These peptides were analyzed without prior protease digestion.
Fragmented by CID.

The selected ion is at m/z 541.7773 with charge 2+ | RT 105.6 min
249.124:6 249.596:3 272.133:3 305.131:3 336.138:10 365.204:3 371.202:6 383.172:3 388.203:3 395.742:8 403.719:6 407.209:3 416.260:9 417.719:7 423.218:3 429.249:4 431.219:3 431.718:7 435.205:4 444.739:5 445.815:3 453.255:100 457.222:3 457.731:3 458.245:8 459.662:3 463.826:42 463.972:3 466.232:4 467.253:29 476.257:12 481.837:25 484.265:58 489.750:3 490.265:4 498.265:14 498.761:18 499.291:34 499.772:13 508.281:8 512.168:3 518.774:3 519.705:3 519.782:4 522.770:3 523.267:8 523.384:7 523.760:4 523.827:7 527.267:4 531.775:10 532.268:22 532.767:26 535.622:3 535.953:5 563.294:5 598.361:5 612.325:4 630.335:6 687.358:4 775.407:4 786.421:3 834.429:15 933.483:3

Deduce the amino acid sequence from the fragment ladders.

Precursor (2+) at m/z 541.7773: neutral mass 1081.540 Da.

b series | from N-terminus | start H+ (1.007):
b2 272.133: +271.126 = a gap (could be D + R, in either order)
b3 371.202: +99.069 = V
b4 499.291: +128.089 = K
b5 630.335: +131.044 = M
b6 687.358: +57.023 = G
b7 834.429: +147.071 = F
b8 933.483: +99.054 = V
MH+ less water exceeds the last b ion by 131.05, corresponding to M

That gives {271.126}VKMGFVM; these steps do not settle the rest.

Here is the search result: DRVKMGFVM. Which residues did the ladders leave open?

Gap 271.126 -> DR (271.128)
The peptide's calculated mass is 1081.541 Da.

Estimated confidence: near certain, 99%
Labelled peaks:
| m/z | ion |
|---|---|
| 249.124 | y2 |
| 484.265 | y8++ |
| 272.133 | b2 |
| 371.202 | b3 |
| 499.291 | b4 |
| 630.335 | b5 |
| 687.358 | b6 |
| 834.429 | b7 |
| 417.719 | b7++ |
| 933.483 | b8 |
| 467.253 | b8++ |
| 435.205 | y4-H2O |
| 612.325 | b5-H2O |
| 458.245 | b8-H2O++ |
| 532.767 | parent-H2O++ |
| 336.138 | MGF internal |